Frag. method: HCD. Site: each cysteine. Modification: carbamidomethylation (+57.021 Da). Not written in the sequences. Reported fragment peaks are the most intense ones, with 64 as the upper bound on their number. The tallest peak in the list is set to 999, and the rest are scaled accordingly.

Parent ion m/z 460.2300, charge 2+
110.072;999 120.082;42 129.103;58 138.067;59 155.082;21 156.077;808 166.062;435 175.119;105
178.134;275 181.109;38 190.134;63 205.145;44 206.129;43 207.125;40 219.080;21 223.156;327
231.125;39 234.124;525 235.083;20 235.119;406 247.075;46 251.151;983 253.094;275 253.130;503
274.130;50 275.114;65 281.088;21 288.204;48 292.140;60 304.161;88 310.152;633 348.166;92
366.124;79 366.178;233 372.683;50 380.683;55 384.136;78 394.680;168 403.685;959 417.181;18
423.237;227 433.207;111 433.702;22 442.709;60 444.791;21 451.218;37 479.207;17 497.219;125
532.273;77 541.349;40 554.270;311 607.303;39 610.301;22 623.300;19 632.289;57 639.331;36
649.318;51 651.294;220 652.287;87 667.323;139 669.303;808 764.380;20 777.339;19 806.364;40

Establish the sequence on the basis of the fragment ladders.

Charge 2+ and m/z 460.2300 put the neutral mass of the precursor at 918.445 Da.

y ladder, read from the C-terminal end, beginning with water plus a proton (19.018):
y1 156.077: +137.059 = H
y2 253.130: +97.053 = P
y3 310.152: +57.022 = G
y4 423.237: +113.085 = L/I
y6 669.303: +246.066 = possibly D + M
y7 806.364: +137.061 = H
What remains between the final y ion and the whole peptide (MH+)? 113.09 = L/I

The b ladder begins at 1.007 (a proton) and is read from the N-terminus:
b2 251.151: +250.144 = possibly H + L/I
b3 366.178: +115.027 = D
b4 497.219: +131.041 = M
b5 610.301: +113.082 = L/I
b6 667.323: +57.022 = G
b7 764.380: +97.057 = P
From the last b ion to the whole peptide (MH+, less water): 137.06 = H

matched_peptide = LHDMLGPH; calculated_mass = 918.438 Da. The steps do not tell L from I, so the letters chosen there are not shown by the ladders.

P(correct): 90%
Annotation: immonium H (110.072) | y1-H2O (138.067) | GP internal (155.082) | y1 (156.077) | DM-CO internal (219.080) | a2 (223.156) | y2-H2O (235.119) | DM internal (247.075) | b2 (251.151) | HD internal (253.094) | y2 (253.130) | y3-H2O (292.140) | y3 (310.152) | b3-H2O (348.166) | b3 (366.178) | HDM internal (384.136) | y7-H2O(2+) (394.680) | y7(2+) (403.685) | DMLG internal (417.181) | y4 (423.237) | precursor-H2O(2+) (451.218) | b4-H2O (479.207) | b4 (497.219) | b5 (610.301) | a6 (639.331) | b6-H2O (649.318) | y6-H2O (651.294) | b6 (667.323) | y6 (669.303) | b7 (764.380) | y7 (806.364)